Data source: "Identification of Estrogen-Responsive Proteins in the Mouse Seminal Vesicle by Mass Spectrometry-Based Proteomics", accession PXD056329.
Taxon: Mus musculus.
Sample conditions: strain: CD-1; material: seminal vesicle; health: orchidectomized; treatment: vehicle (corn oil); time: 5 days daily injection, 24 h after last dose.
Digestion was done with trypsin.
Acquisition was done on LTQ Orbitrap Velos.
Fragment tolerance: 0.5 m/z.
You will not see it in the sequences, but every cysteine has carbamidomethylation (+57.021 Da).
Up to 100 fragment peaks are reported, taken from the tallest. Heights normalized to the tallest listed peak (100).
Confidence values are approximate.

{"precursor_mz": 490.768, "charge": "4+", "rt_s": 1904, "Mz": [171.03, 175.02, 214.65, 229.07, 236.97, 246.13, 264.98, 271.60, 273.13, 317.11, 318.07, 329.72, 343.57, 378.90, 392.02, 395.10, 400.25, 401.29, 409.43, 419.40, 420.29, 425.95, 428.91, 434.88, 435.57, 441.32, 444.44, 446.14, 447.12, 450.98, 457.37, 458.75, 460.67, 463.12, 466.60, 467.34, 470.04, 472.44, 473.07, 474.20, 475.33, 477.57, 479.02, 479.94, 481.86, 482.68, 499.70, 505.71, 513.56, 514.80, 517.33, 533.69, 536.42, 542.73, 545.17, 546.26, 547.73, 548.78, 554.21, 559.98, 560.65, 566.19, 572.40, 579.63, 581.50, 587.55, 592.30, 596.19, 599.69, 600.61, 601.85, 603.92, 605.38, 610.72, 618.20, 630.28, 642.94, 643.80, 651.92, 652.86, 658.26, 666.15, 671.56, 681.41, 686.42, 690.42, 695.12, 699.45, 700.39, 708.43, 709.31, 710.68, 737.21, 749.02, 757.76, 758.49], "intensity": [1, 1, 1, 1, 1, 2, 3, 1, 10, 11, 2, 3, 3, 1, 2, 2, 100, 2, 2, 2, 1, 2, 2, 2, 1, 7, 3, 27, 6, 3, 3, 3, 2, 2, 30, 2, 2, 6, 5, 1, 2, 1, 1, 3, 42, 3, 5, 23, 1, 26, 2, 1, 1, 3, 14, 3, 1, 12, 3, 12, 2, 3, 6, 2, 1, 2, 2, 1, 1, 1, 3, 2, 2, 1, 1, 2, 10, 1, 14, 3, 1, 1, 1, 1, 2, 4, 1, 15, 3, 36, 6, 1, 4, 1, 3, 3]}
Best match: YTQKAPQVSTPTLVEAAR
Match confidence: 0.99
Mods: none
Chemical formula: C86H142N24O28
Monoisotopic mass: 1959.0425 Da
Protein: Albumin (Alb, P07724)
Position in protein: 435-452
Organism: Mus musculus
Peaks accounted for: 246.13 y2, 264.98 b2, 273.13 y5 2+, 317.11 y3, 446.14 y4, 447.12 y4 isotope, 545.17 y5, 546.26 y5 isotope, 572.40 y11 2+, 642.94 b12-H2O 2+, 651.92 b12 2+, 699.45 b13-H2O 2+, 708.43 b13 2+